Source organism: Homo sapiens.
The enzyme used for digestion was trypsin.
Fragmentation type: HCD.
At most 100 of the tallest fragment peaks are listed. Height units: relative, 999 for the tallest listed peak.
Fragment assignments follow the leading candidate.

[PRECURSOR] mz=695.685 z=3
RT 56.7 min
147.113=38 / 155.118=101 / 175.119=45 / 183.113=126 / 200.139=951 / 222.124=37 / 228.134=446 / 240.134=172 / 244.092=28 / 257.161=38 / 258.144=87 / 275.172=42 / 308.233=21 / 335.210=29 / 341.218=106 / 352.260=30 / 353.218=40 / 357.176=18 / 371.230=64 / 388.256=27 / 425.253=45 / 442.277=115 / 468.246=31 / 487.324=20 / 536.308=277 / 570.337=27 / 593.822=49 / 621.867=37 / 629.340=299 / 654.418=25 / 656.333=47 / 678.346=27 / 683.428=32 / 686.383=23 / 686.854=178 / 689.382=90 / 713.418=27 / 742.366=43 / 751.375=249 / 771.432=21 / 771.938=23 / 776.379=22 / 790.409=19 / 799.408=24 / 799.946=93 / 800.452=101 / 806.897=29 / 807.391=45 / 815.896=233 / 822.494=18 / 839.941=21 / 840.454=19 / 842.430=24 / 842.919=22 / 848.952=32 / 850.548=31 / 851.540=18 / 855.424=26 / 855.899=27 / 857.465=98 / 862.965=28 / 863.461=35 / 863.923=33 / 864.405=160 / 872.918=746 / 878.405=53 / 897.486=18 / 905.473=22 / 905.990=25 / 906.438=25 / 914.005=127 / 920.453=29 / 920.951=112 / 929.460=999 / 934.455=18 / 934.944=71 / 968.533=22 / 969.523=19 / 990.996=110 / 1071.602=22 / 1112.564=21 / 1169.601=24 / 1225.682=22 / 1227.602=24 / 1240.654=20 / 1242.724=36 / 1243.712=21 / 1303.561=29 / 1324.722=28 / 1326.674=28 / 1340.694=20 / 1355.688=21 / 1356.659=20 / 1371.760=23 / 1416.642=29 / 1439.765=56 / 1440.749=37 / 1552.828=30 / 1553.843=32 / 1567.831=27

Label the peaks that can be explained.
175.119 -> y(1) | 442.277 -> y(4) | 570.337 -> y(5) | 1071.602 -> y(9) | 536.308 -> y(9)++ | 593.822 -> y(10)++ | 629.340 -> y(11)++ | 686.854 -> y(12)++ | 751.375 -> y(13)++ | 815.896 -> y(14)++ | 872.918 -> y(15)++ | 929.460 -> y(16)++ | 228.134 -> b(2) | 341.218 -> b(3) | 425.253 -> y(4)-NH3 | 822.494 -> y(7)-NH3 | 1169.601 -> y(10)-NH3 | 1240.654 -> y(11)-NH3 | 678.346 -> y(12)-NH3++ | 742.366 -> y(13)-H2O++ | 806.897 -> y(14)-H2O++ | 864.405 -> y(15)-NH3++ | 920.453 -> y(16)-H2O++ | 920.951 -> y(16)-NH3++ | 200.139 -> a(2) | 244.092 -> internal NE | 357.176 -> internal INE | 807.391 -> y(14)-H2O++ isotope

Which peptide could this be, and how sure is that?
1) NIINEEDADTMRLQPIGR - 99%

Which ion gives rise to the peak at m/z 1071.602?
That peak, m/z 1071.602, is y(9): the last 9 residues (TMRLQPIGR), charge 1+.

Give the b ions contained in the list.
b2 and b3.